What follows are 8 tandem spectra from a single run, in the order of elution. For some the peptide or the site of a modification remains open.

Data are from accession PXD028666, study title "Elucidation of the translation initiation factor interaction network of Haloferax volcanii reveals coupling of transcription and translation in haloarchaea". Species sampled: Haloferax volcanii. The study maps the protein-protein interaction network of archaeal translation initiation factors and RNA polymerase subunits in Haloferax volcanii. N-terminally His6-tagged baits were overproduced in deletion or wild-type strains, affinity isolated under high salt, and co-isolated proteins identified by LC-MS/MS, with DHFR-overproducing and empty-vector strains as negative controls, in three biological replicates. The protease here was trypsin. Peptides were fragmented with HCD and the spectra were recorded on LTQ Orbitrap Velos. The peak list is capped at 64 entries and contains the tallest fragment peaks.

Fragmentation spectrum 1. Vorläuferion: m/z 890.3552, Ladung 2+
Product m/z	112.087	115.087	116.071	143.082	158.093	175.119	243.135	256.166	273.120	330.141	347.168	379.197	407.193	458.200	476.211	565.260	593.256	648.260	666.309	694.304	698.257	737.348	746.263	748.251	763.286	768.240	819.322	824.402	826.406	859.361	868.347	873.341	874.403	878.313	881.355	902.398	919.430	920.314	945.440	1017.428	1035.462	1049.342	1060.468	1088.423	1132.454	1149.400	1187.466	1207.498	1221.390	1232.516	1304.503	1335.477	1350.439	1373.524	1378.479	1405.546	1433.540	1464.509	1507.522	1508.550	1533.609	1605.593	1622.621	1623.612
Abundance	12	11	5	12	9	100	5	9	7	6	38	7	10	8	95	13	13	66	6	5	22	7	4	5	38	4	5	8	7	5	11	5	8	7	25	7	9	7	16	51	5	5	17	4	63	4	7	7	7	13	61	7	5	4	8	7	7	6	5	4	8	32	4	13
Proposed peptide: AALEGETAHDDGDEGDR, carrying a sodium ion in place of a proton (+21.982 Da) at an undetermined site
Match probability: 90%
Measured neutral mass: 1778.696 Da
Peaks accounted for:
m/z 112.087: imm. R-NH3
m/z 115.087: a2
m/z 143.082: b2
m/z 158.093: y1-NH3
m/z 175.119: y1
m/z 256.166: b3
m/z 273.120: y2-NH3
m/z 330.141: y3-NH3
m/z 347.168: y3
m/z 379.197: a4
m/z 407.193: b4
m/z 458.200: y4-H2O
m/z 476.211: y4
m/z 565.260: a6
m/z 593.256: b6
m/z 648.260: y6
m/z 666.309: a7
m/z 694.304: b7
m/z 746.263: y7-NH3
m/z 763.286: y7
m/z 819.322: y15++
m/z 874.403: a9
m/z 878.313: y8
m/z 881.355: parent-H2O++
m/z 902.398: b9
m/z 1017.428: b10
m/z 1132.454: b11
m/z 1187.466: y11
m/z 1304.503: b13
m/z 1373.524: y13
m/z 1405.546: a14
m/z 1433.540: b14
m/z 1507.522: y14-NH3
m/z 1605.593: b16

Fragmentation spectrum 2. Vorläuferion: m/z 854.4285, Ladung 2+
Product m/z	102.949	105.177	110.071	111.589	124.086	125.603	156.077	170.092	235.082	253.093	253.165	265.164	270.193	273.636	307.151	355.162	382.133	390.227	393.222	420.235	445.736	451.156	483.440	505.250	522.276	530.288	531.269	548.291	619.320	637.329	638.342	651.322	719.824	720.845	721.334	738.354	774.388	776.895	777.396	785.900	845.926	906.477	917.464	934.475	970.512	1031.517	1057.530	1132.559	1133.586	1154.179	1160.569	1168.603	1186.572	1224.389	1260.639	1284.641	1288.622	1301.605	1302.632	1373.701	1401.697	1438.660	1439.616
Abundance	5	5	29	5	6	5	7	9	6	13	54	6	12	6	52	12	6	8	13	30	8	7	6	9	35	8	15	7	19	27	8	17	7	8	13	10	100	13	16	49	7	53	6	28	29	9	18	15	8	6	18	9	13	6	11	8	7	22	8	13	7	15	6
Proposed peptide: no confident match
Measured neutral mass: 1706.842 Da

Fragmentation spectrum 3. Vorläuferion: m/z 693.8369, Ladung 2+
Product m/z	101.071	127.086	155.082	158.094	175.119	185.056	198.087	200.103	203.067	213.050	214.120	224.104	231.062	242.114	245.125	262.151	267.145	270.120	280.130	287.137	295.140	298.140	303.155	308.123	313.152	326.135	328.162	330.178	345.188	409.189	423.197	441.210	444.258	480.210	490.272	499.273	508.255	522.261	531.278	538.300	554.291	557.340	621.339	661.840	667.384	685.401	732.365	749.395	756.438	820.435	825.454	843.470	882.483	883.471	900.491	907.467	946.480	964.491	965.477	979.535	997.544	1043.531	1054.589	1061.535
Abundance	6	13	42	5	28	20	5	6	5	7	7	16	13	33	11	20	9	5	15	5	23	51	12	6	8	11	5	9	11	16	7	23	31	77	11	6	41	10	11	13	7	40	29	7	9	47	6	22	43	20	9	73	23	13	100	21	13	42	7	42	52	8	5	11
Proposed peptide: D[Dehydrated]DLPGSAQIVM[Oxidation]SR
Match probability: 40%
Next best: DD[Dehydrated]LPGSAQIVM[Oxidation]SR (40%)
Localization is not certain.
Measured neutral mass: 1385.659 Da
Peaks accounted for (first sequence):
m/z 101.071: imm. Q
m/z 158.094: y1-NH3
m/z 175.119: y1
m/z 185.056: a2
m/z 213.050: b2
m/z 224.104: internal PGS-H2O
m/z 242.114: internal PGS
m/z 245.125: y2-NH3
m/z 262.151: y2
m/z 287.137: internal SAQ
m/z 298.140: a3
m/z 308.123: b3-H2O
m/z 313.152: internal PGSA
m/z 326.135: b3
m/z 345.188: y3-CH4SO
m/z 409.189: y3
m/z 441.210: internal PGSAQ
m/z 444.258: y4-CH4SO
m/z 480.210: b5
m/z 499.273: y10-CH4SO++
m/z 508.255: y4
m/z 531.278: y10++
m/z 554.291: internal PGSAQI
m/z 557.340: y5-CH4SO
m/z 621.339: y5
m/z 661.840: parent-CH4SO++
m/z 685.401: y6-CH4SO
m/z 732.365: y6-NH3
m/z 749.395: y6
m/z 756.438: y7-CH4SO
m/z 820.435: y7
m/z 843.470: y8-CH4SO
m/z 900.491: y9-CH4SO
m/z 907.467: y8
m/z 946.480: y9-H2O
m/z 964.491: y9
m/z 997.544: y10-CH4SO
m/z 1043.531: y10-H2O
m/z 1061.535: y10

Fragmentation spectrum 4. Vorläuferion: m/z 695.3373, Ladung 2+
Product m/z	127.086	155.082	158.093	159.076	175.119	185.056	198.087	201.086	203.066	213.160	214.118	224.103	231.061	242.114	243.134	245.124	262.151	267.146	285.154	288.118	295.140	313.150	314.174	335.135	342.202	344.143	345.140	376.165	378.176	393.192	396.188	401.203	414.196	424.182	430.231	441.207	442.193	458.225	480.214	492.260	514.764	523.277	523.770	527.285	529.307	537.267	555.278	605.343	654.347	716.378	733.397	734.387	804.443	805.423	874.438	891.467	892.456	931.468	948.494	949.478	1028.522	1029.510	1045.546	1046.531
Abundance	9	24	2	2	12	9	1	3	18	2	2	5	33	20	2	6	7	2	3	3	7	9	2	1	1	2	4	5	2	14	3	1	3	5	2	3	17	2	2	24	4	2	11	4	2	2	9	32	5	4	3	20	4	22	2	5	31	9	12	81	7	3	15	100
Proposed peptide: DDLPGSAQ[Deamidated]IVMSR
Match probability: 99%
Molecular formula: C57H96N16O22S
Precursor mass error: -0.4 ppm
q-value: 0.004
Measured neutral mass: 1388.660 Da
Peaks accounted for:
m/z 127.086: internal PG-CO
m/z 155.082: internal PG
m/z 158.093: y1-NH3
m/z 159.076: internal SA
m/z 175.119: y1
m/z 201.086: internal AQ[Deamidated]
m/z 203.066: a2
m/z 213.160: internal IV
m/z 224.103: internal PGS-H2O
m/z 231.061: b2
m/z 242.114: internal PGS
m/z 243.134: internal Q[Deamidated]I
m/z 245.124: y2-NH3
m/z 262.151: y2
m/z 288.118: internal SAQ[Deamidated]
m/z 313.150: internal PGSA
m/z 342.202: internal Q[Deamidated]IV
m/z 344.143: b3
m/z 345.140: internal GSAQ[Deamidated]
m/z 376.165: y3-NH3
m/z 393.192: y3
m/z 401.203: internal SAQ[Deamidated]I
m/z 442.193: internal PGSAQ[Deamidated]
m/z 480.214: b5-H2O
m/z 492.260: y4
m/z 514.764: y10-H2O++
m/z 523.770: y10++
m/z 555.278: internal PGSAQ[Deamidated]I
m/z 605.343: y5
m/z 716.378: y6-H2O
m/z 734.387: y6
m/z 805.423: y7
m/z 874.438: y8-H2O
m/z 892.456: y8
m/z 931.468: y9-H2O
m/z 949.478: y9
m/z 1028.522: y10-H2O
m/z 1029.510: y10-NH3
m/z 1046.531: y10

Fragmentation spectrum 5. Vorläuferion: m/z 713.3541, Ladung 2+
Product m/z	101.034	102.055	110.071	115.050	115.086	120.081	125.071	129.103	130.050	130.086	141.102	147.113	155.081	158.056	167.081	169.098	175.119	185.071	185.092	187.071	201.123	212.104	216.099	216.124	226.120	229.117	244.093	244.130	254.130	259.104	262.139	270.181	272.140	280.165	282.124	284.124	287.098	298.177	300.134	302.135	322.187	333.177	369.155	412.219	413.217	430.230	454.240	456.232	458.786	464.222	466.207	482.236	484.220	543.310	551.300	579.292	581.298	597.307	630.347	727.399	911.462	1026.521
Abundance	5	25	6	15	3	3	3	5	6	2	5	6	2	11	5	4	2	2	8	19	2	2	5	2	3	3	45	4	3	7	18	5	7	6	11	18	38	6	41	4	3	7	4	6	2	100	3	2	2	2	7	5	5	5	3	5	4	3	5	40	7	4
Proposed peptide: DGELPWPSIPADK selected as M+1
Match probability: 90%
Molecular formula: C65H97N15O21
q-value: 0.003
Measured neutral mass: 1424.694 Da (M+1 peak)
Peaks accounted for:
m/z 102.055: imm. E
m/z 129.103: y1-H2O
m/z 130.086: y1-NH3
m/z 147.113: y1
m/z 244.130: y2-H2O
m/z 262.139: y2
m/z 280.165: internal PSI-H2O
m/z 284.124: internal PAD
m/z 298.177: internal PSI
m/z 333.177: y3
m/z 412.219: y4-H2O
m/z 430.230: y4
m/z 543.310: y5
m/z 630.347: y6
m/z 727.399: y7

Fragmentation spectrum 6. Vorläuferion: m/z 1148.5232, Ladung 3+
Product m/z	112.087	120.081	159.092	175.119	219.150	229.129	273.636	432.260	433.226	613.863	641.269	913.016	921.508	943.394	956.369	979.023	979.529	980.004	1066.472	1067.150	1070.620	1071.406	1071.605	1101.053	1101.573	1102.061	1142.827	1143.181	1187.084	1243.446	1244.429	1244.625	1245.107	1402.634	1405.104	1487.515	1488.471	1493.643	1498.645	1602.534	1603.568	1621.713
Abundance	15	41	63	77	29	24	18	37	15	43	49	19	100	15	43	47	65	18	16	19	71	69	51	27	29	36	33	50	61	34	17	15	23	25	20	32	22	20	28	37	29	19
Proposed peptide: VFWADAEDDGDEDDSSAAGIERPLVVTESVAR + a sodium ion in place of a proton (+21.982 Da) (site open)
Match probability: 40%
Measured neutral mass: 3442.548 Da
Peaks accounted for:
m/z 112.087: imm. R-NH3
m/z 120.081: imm. F
m/z 159.092: imm. W
m/z 175.119: y1
m/z 219.150: a2
m/z 229.129: y2-NH3
m/z 432.260: y4
m/z 433.226: b3
m/z 613.863: y11++
m/z 641.269: b5
m/z 921.508: y18++
m/z 956.369: b8
m/z 979.023: y19++
m/z 979.529: y19++ isotope
m/z 1066.472: y30+++
m/z 1070.620: y10
m/z 1071.406: b9
m/z 1101.053: y21++
m/z 1142.827: parent-NH3+++
m/z 1187.084: y23++
m/z 1243.446: b11
m/z 1487.515: b13
m/z 1602.534: b14

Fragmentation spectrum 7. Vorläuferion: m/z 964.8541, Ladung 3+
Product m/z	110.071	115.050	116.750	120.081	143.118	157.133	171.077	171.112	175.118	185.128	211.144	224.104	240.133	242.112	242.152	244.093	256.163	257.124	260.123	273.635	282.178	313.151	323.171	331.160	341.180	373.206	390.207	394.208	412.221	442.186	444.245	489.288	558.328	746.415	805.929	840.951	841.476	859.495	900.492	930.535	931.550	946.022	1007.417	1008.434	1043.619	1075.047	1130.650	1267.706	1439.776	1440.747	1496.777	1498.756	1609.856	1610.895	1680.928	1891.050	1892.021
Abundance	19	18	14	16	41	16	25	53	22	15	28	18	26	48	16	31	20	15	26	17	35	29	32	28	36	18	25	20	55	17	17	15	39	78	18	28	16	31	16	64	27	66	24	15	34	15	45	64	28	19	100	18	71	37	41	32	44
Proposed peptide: AVSTALAEGTTPLALGGDHSIAIGSLVGSAR
Match probability: 90%
Molecular formula: C124H210N36O43
Precursor mass error: +1.8 ppm
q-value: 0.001
Measured neutral mass: 2891.540 Da
Peaks accounted for:
m/z 110.071: imm. H
m/z 115.050: internal GG
m/z 143.118: a2
m/z 157.133: internal AL-CO
m/z 171.112: b2
m/z 175.118: y1
m/z 185.128: internal AL
m/z 211.144: internal PL
m/z 240.133: b3-H2O
m/z 242.112: internal STA-H2O
m/z 256.163: internal ALA
m/z 260.123: internal STA
m/z 282.178: internal PLA
m/z 341.180: b4-H2O
m/z 373.206: internal STAL
m/z 390.207: y4
m/z 412.221: b5-H2O
m/z 746.415: y8
m/z 840.951: y18++
m/z 859.495: y9
m/z 930.535: y10
m/z 946.022: y20++
m/z 1043.619: y11
m/z 1130.650: y12
m/z 1267.706: y13
m/z 1496.777: y16
m/z 1609.856: y17
m/z 1891.050: y20

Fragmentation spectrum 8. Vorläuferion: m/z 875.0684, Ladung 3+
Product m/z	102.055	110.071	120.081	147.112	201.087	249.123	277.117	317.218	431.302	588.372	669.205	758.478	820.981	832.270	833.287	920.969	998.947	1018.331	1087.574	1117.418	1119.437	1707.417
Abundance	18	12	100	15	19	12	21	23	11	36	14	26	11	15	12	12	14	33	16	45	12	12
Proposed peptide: GDDEHDYEGVFEAAEEAGIGTLGIK selected as M+1
Match probability: 90%
Molecular formula: C113H168N28O44
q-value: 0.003
Measured neutral mass: 2622.183 Da (M+1 peak)
Peaks accounted for:
m/z 102.055: imm. E
m/z 110.071: imm. H
m/z 120.081: imm. F
m/z 147.112: y1
m/z 201.087: internal EA
m/z 249.123: internal FE-CO
m/z 277.117: internal FE
m/z 317.218: y3
m/z 588.372: y6
m/z 669.205: b6
m/z 758.478: y8
m/z 832.270: b7
m/z 1018.331: b9
m/z 1117.418: b10